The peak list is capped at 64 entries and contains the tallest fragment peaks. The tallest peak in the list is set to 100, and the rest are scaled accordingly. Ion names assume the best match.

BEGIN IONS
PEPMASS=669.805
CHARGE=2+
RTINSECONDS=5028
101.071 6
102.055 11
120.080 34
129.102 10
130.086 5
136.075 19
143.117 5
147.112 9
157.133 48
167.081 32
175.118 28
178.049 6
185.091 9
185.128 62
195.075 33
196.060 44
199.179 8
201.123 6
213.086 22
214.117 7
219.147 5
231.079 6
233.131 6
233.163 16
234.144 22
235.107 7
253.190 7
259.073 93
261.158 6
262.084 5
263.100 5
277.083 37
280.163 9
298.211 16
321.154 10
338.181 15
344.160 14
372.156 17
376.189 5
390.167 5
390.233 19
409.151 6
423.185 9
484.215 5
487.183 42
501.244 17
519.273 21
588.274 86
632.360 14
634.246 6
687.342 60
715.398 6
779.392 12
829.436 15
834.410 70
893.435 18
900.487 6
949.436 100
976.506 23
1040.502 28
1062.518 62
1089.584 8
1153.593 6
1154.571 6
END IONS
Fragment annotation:
102.06	a1
120.08	imm F
136.08	imm Y
175.12	y1
213.09	b2-CH4SO
235.11	int. DF-CO
259.07	b2-H2O
263.10	int. DF
277.08	b2
321.15	y2-NH3
338.18	y2
372.16	b3-H2O
390.17	b3
484.22	y3-NH3
487.18	b4-H2O
501.24	y3
588.27	y4
634.25	b5-H2O
687.34	y5
834.41	y6
949.44	y7
1062.52	y8
Matches:
* EM[Oxidation]IDFVSYYR (confidence 0.99)
Calculated mass: 1337.5962 Da
Intensity explained: 55%
Bonds covered: 8 of 9
Stretches of unproven order: E1-M2

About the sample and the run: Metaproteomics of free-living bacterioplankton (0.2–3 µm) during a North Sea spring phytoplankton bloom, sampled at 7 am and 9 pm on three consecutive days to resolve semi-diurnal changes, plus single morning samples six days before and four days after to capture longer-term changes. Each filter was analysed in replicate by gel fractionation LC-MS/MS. Sample details: organism: bacterioplankton community (unclassified bacteria); material: seawater, 0.2-3 µm filter fraction (free-living bacteria); setting: coastal North Sea, 1 m depth, spring phytoplankton bloom; time: sampling day 7; time of day: 9 pm (late); fraction: gel slice 19. The peptides result from digestion with trypsin. Which instrument and fragmentation? Q Exactive and HCD.